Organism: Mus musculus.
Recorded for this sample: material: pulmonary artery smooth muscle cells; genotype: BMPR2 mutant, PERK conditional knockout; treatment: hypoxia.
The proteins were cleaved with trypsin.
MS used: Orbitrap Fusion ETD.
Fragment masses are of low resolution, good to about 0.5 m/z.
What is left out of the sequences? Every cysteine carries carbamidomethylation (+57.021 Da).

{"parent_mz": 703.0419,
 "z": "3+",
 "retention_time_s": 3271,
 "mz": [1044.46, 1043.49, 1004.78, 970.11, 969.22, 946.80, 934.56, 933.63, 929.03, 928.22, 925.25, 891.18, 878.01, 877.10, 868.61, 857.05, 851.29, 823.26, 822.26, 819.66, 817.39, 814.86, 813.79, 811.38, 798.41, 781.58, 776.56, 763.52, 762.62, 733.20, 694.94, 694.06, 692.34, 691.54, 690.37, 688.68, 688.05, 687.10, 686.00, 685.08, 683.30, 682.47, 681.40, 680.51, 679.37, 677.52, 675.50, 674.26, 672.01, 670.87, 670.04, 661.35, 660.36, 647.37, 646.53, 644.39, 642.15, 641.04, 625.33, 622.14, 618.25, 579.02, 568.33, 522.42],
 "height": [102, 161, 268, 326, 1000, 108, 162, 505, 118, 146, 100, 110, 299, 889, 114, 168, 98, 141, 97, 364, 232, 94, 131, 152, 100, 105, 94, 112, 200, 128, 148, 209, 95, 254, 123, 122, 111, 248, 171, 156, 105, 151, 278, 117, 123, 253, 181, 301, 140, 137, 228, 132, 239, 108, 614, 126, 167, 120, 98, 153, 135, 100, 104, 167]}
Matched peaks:
568.33	y9++
646.53	y17+++
660.36	y5
661.35	y5 isotope
677.52	y11++
762.62	y13++
819.66	y14++
877.10	y15++
933.63	y16++
969.22	y17++
1004.78	y18++
ID: VAAIDNGLAFPLKHPDSWR
Match probability: 99%
PTMs: none
Calculated mass: 2106.1011 Da
Precursor mass error: +1.3 ppm
Share of listed intensity explained: 36%
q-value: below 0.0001
Protein: Phosphatidylinositol 4-kinase type 2-alpha (Pi4k2a, Q2TBE6)
Position in protein: 342-360
Protein's organism: Mus musculus